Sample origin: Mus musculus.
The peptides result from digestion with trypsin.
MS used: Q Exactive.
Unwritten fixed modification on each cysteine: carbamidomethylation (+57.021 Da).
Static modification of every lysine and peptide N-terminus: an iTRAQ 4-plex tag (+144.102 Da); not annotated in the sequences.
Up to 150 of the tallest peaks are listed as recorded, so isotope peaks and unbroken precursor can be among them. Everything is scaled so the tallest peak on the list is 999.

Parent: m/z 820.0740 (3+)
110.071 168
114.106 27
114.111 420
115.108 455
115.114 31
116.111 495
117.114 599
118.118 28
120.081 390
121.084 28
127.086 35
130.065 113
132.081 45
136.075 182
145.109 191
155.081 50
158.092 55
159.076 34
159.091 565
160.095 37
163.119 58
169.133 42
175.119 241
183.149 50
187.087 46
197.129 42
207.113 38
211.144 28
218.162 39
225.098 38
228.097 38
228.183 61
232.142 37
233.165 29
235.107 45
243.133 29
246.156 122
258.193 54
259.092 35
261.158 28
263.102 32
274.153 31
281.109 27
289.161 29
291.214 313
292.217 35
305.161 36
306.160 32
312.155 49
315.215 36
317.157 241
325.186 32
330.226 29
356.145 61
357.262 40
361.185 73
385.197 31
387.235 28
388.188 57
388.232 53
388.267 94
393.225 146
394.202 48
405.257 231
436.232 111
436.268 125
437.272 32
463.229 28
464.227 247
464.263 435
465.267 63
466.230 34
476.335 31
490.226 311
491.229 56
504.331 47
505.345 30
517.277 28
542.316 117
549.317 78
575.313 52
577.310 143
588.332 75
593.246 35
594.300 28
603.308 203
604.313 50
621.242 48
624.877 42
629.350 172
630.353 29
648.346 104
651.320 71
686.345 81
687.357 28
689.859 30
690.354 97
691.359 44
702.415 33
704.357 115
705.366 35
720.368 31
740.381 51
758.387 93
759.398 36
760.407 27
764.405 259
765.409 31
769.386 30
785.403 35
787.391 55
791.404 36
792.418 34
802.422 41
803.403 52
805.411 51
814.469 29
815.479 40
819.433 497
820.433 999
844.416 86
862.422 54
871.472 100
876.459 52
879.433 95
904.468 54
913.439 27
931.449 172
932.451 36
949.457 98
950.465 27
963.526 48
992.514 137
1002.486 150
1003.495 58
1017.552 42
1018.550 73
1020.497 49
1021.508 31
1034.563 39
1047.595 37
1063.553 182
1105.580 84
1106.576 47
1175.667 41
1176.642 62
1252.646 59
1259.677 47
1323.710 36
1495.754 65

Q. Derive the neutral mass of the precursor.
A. First m/z − 1.00728, then × 3: 2457.200 Da.

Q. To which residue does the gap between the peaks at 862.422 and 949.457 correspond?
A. The residue matching the gap of 87.035 is serine (S), residue mass 87.032.

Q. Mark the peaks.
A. y1 +K at 291.214 | y2 +N at 405.257 | y3 +H at 542.316 | y4 +S at 629.350 | y5 +E at 758.387 | y6 +L at 871.472 | y7 +F at 1018.550 | y8 +S at 1105.580 | y9 +F at 1252.646 | b1 +S at 232.142 | b2 +E at 361.185 | b3 +E at 490.226 | b4 +I at 603.308 | b5 +T at 704.357 | b6 +T at 805.411 | b7 +G at 862.422 | b8 +S at 949.457 | b9 +A at 1020.497 | y2-NH3 at 388.232 | y5-H2O at 740.381 | b5-H2O at 686.345 | b6-H2O at 787.391 | b7-H2O at 844.416 | b8-H2O at 931.449 | b9-H2O at 1002.486 | a4 at 575.313 | internal-TG at 159.076 | internal-FS-CO at 207.113 | internal-SH at 225.098 | internal-FL-CO at 233.165 | internal-FS at 235.107 | internal-EI at 243.133 | internal-EE at 259.092 | internal-FL at 261.158 | H immonium at 110.071 | F immonium at 120.081 | W immonium at 159.091 | tag ion at 145.109 | reporter at 114.106 | reporter at 114.111 | reporter at 115.108 | reporter at 115.114 | reporter at 116.111 | reporter at 117.114 | reporter M+1 at 118.118 | F immonium M+1 at 121.084 | W immonium M+1 at 160.095 | y1 M+1 at 292.217 | b3 M+1 at 491.229 | b4 M+1 at 604.313 | y4 M+1 at 630.353 | b5 M+1 at 705.366 | b8-H2O M+1 at 932.451 | b8 M+1 at 950.465 | b9-H2O M+1 at 1003.495 | b9 M+1 at 1021.508 | y8 M+1 at 1106.576

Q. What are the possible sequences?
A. SEEITTGSAWFSFLESHNK
Estimated confidence: firm, 99%

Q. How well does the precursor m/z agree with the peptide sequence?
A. That is an error of -2.2 ppm, since the calculated m/z is 820.0758.